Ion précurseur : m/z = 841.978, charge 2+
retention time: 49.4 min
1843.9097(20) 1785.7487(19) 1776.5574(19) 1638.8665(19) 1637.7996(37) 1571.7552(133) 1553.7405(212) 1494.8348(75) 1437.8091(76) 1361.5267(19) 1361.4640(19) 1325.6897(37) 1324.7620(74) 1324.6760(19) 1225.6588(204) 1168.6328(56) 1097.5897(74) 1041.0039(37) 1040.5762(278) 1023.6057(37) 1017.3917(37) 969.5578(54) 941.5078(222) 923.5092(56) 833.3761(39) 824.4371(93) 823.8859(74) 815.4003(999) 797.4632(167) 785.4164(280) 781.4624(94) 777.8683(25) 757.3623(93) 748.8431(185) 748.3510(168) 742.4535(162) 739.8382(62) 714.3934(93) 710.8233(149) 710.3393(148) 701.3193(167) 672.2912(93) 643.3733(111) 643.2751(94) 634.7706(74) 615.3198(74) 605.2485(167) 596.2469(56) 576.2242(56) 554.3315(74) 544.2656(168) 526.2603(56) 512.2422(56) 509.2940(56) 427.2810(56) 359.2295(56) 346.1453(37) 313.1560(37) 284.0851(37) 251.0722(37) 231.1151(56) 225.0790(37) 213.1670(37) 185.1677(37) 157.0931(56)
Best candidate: VLMAEVAAGVVGAGVLGVA (confidence 0.98)
Modified residues: none; Chemical formula: C75H131N19O22S; Explained intensity: 31%; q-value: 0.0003; Measured neutral mass: 1681.941 Da; Cleavage: one end was not made by the enzyme
Assignments: 359.2295 -> y4, 643.3733 -> y8, 742.4535 -> y9, 969.5578 -> y12, 714.3934 -> b7, 785.4164 -> b8, 941.5078 -> b10, 1040.5762 -> b11, 1097.5897 -> b12, 1168.6328 -> b13, 1225.6588 -> b14, 1437.8091 -> b16, 1494.8348 -> b17, 526.2603 -> b5-H2O, 824.4371 -> b9-H2O, 923.5092 -> b10-H2O, 185.1677 -> a2

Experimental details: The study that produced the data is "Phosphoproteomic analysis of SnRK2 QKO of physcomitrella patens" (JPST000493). Experimental condition: organism: Physcomitrella patens. Peptides were produced with trypsin as the protease. Measurements were performed with TripleTOF 5600 as the instrument.